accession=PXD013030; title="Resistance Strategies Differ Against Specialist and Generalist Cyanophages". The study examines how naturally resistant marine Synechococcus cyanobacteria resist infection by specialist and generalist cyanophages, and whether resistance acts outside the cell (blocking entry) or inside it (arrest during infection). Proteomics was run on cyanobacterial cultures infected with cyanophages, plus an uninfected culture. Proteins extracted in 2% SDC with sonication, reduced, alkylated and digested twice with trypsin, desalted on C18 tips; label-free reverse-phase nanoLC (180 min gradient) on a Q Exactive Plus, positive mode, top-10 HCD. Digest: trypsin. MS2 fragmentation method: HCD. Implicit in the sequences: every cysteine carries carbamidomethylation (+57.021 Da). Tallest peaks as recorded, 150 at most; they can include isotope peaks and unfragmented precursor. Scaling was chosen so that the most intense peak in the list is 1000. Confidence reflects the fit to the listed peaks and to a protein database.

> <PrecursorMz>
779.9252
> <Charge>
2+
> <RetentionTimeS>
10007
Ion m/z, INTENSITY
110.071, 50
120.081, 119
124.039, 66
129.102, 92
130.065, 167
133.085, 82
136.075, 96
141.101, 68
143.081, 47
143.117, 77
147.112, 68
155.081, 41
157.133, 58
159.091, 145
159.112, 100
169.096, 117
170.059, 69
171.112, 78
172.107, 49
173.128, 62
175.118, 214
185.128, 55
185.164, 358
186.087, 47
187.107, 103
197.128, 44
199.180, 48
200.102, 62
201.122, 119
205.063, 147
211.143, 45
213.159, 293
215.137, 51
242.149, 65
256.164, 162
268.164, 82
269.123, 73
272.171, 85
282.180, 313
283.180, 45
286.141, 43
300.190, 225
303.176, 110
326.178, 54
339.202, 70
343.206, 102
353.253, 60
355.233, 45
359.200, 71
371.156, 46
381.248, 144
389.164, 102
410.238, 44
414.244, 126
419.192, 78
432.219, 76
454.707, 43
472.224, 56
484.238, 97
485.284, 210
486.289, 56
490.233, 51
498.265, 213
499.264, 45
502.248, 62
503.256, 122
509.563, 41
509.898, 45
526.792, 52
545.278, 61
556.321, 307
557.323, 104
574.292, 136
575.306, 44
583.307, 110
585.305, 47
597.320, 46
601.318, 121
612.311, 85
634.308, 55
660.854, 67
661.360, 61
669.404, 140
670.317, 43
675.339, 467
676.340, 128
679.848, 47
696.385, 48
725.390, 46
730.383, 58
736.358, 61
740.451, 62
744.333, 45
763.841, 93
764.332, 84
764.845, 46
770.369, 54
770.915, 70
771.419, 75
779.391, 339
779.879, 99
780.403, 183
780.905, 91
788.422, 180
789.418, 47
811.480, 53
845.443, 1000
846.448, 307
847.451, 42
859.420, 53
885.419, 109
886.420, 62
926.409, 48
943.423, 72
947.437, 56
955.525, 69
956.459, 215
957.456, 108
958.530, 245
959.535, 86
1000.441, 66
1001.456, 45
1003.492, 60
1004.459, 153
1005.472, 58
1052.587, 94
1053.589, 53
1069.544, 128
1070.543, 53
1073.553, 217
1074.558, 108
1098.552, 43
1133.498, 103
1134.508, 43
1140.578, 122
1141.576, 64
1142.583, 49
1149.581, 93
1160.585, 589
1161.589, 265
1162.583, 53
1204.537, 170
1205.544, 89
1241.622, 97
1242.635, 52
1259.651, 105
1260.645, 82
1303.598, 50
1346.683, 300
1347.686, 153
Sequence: VLSVSDIGITAAEQR
Confidence: 99%
Not ruled out: n/a
Molecular formula: C66H115N19O24
Calculated monoisotopic mass: 1557.8362 Da
Explained intensity: 48%
Backbone bonds with an ion: 14 of 14
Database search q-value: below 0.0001
Precursor neutral mass: 1557.836 Da
Residues whose order the peaks leave open: none
Peak annotations: 143.081 (internal AA), 143.117 (internal IG-28), 159.112 (internal SV-28), 169.096 (internal SV-18), 171.112 (internal IG), 173.128 (internal LS-28), 175.118 (y1), 185.164 (a2), 187.107 (internal SV), 197.128 (internal IT-18), 201.122 (internal LS), 213.159 (b2), 215.137 (internal IT), 282.180 (b3-18), 283.180 (b3-18 13C), 286.141 (internal DIG), 300.190 (b3), 303.176 (y2), 381.248 (b4-18), 389.164 (internal SVSD), 432.219 (y3), 503.256 (y4), 574.292 (y5), 583.307 (b6-18), 601.318 (b6), 675.339 (y6), 676.340 (y6 13C), 696.385 (b7-18), 730.383 (y14(2+)), 770.915 (parent-18(2+)), 771.419 (b8), 788.422 (y7), 845.443 (y8), 846.448 (y8 13C), 847.451 (y8 13C2), 958.530 (y9), 959.535 (y9 13C), 1073.553 (y10), 1074.558 (y10 13C), 1160.585 (y11), 1161.589 (y11 13C), 1162.583 (y11 13C2), 1259.651 (y12), 1260.645 (y12 13C), 1346.683 (y13), 1347.686 (y13 13C)